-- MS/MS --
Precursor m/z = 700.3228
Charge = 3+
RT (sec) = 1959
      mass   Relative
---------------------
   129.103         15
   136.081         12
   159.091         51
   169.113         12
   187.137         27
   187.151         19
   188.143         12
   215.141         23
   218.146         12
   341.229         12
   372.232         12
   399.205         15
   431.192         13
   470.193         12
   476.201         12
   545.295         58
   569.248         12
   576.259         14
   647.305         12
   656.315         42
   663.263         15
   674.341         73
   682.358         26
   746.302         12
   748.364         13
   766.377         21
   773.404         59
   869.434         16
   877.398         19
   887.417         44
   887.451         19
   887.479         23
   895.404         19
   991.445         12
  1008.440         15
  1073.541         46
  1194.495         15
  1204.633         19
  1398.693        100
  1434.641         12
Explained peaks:
  674.341 y6
  773.404 y7
  545.295 y5
  159.091 W immonium
  1073.541 y9
  656.315 y6-H2O
  215.141 b2
  877.398 b8-H2O
  887.451 y8
  895.404 b8
  869.434 y8-H2O
  1194.495 b10-H2O
  129.103 y1-H2O
  1008.440 b9-H2O
  576.259 b5-H2O
  748.364 b7-H2O
  218.146 y2
  647.305 b6-H2O
  1434.641 y12
Best candidate: TISEYATEMWNVEPTEAK
Reliability: 0.99
Modifications: none; Molecular formula: C92H139N21O33S; Intensity explained: 55%; Bond coverage: 9 of 17; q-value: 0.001; Neutral mass: 2097.947 Da; Residues whose order the peaks leave open: T1-I2, S3-A6, T7-E8, P14-E16, A17-K18

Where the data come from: The sample comes from Opisthorchis viverrini. Sample conditions: material: 120k extracellular vesicles from adult worm excretory/secretory products; medium: RPMI 1640 with 1% glucose; extract: surface peptides (trypsin shaving). Protein cleavage by trypsin. The instrument in this experiment was TripleTOF 6600.